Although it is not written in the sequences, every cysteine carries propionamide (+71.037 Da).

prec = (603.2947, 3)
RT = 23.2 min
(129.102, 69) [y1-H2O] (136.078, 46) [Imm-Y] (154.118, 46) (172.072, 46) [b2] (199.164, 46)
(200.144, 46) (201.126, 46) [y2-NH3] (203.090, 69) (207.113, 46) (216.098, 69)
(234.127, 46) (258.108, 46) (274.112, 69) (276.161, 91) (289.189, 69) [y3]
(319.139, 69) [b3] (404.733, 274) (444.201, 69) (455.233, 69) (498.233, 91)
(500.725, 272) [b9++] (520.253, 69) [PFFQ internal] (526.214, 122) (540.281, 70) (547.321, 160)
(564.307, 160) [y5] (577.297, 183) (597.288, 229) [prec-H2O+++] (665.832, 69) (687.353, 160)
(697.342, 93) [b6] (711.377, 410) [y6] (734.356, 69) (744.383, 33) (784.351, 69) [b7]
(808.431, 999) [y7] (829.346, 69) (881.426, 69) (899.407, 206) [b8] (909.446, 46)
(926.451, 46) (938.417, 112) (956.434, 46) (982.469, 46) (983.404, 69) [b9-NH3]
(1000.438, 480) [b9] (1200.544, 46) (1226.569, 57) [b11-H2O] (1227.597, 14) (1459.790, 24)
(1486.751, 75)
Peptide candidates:
#1 GNFKYSSDTPFFQAAK [confident]
Modifications: none
Formula: C84H118N20O25
Monoisotopic mass: 1806.8577 Da
Backbone bonds with an ion: 9 of 15
Organism: Dicentrarchus labrax
Residues the ladder does not order: G1-N2, K4-S6, F12-Q13, A14-K16

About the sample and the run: Sample origin: Dicentrarchus labrax. The study tests how high pressure processing (600 MPa, 25 °C, 5 min) affects the quality and shelf life of European sea bass fillets stored at 2 °C, compared with unprocessed control fillets. Label-free SWATH-MS proteomics was run on pooled myofibrillar and sarcoplasmic protein extracts from control and processed fillets after short-term and long-term storage. Recorded for this sample: run type: pooled QC. Enzyme: trypsin. Measured on TripleTOF 5600.